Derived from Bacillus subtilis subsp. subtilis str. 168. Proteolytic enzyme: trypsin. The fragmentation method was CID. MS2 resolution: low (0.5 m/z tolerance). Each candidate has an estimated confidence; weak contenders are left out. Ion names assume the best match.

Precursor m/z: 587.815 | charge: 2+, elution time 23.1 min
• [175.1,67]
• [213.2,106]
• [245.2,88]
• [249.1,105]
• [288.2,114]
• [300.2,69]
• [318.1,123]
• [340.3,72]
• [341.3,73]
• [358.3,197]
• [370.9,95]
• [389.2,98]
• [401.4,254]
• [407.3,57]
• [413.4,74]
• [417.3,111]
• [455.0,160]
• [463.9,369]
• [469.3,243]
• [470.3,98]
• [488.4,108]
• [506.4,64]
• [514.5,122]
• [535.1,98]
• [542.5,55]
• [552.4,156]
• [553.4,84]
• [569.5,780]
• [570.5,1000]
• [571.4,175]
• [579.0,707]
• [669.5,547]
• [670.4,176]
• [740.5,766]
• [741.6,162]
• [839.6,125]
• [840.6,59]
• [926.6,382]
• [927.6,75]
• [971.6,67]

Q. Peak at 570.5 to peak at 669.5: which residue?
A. It works out to 99.0, which fits valine (V) (residue mass 99.1).

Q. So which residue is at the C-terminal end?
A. K = lysine.

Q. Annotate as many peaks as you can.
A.
570.5	y6
740.5	y8
579.0	precursor-18^2+
669.5	y7
926.6	y10
463.9	y10^2+
469.3	y5
670.4	y7 isotope
571.4	y6 isotope
741.6	y8 isotope
455.0	y10-18^2+
552.4	y6-18
839.6	y9
318.1	b3-18
514.5	y11^2+
417.3	b4-18
488.4	b5-18
249.1	b2
470.3	y5 isotope
370.9	y8^2+
927.6	y10 isotope
341.3	y3
971.6	b10
506.4	b5
840.6	y9 isotope
407.3	a4

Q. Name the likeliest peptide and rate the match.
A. FTSVAVTGAHGK
Reliability: 99%

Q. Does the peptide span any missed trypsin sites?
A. Missed sites: 0.

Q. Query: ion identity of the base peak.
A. The ion y6 accounts for m/z 570.5: the last 6 residues (TGAHGK), charge 1+.

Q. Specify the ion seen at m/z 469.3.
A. The peak at m/z 469.3 belongs to y5, i.e. the last 5 residues (GAHGK), charge 1+.